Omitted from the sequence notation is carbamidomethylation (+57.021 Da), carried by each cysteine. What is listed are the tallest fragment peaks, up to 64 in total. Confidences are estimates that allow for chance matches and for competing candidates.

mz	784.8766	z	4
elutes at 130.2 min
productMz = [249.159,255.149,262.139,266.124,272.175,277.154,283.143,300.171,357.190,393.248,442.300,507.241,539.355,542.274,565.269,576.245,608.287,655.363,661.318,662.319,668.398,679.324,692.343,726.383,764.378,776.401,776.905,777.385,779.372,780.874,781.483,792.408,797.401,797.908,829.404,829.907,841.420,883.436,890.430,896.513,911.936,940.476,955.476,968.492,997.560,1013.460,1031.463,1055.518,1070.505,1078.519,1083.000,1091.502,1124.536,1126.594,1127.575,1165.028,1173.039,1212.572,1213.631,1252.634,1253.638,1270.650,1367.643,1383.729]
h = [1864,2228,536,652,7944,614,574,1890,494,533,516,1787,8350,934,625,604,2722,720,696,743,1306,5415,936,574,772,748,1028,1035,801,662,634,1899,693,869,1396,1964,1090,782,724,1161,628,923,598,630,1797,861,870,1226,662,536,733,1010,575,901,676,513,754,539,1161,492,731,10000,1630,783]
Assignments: 249.16: a2+, 262.14: y2+, 266.12: int(AGH), 277.15: b2+, 507.24: y5+, 542.27: b5+, 608.29: y6+, 655.36: b6+, 661.32: y7-H2O+, 679.32: y7+, 792.41: y8+, 841.42: b8+, 911.94: y16++, 955.48: y9+, 1055.52: b10+, 1083.00: b19-NH3++, 1091.50: b19++, 1173.04: b20++, 1367.64: y13+
Suggested sequence: IYAGHLADVDCVK(+43.01)FHPNSNYLATGSTDK
Posterior probability: 99%
Modifications: carbamylation on K13 | Formula: C137H206N38O45S | Calculated monoisotopic mass: 3135.4720 Da | Precursor mass error: +1.7 ppm
Another precursor seems to contribute: WIGSETDLEPPVVK (2+), giving 300.17: b2+, 357.19: b3+, 442.30: y4+, 539.36: y5+, 668.40: y6+, 781.48: y7+, 896.51: y8+, 997.56: y9+, 1031.46: b9+, 1126.59: y10+, 1213.63: y11+, 1270.65: y12+, 1383.73: y13+

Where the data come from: Organism: Homo sapiens. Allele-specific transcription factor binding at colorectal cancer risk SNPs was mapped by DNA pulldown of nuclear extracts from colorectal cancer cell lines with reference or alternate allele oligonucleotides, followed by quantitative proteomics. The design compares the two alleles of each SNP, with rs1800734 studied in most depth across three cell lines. Experimental condition: strain: LoVo. The enzyme used for digestion was trypsin. Spectra were acquired by HCD fragmentation.